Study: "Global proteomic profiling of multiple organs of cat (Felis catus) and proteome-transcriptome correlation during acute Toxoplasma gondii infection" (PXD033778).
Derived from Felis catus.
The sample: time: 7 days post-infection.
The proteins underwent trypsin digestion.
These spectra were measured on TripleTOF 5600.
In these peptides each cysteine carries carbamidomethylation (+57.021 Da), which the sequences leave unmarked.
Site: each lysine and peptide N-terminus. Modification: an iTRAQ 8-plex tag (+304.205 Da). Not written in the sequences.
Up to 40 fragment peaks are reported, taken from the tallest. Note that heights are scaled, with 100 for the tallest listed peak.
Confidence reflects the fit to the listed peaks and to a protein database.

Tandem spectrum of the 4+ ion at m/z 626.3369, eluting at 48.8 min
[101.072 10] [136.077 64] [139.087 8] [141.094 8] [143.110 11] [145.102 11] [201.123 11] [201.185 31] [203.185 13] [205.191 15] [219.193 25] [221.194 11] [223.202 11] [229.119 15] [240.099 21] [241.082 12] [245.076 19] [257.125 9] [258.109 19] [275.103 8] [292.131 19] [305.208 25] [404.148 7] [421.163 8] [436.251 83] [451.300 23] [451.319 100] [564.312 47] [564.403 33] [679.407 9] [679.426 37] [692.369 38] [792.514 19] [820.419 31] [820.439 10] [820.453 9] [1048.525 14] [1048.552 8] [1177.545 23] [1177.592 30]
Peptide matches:
1) MQQQLDEYQELLDIK (confidence 0.99)
Modified residues: only the fixed ones
Chemical formula: C96[13C]14H180N26[15N]2O35S
Bonds covered: 10 of 14
Protein match: Lamin A/C (LMNA, A0ABI7X951)
Residues: 352-366
Organism: Felis catus
Measured neutral mass: 2501.318 Da
Assignments: imm Q = 101.072, imm Y = 136.077, internal-LD-CO = 201.123, internal-LD = 229.119, internal-QE-H2O = 240.099, internal-DE = 245.076, internal-QQ = 257.125, internal-QE = 258.109, internal-YQ = 292.131, b(1) = 436.251, y(1) = 451.319, b(2) = 564.312, y(2) = 564.403, y(3) = 679.426, b(3) = 692.369, y(4) = 792.514, b(4) = 820.419, b(6) = 1048.552, b(7) = 1177.592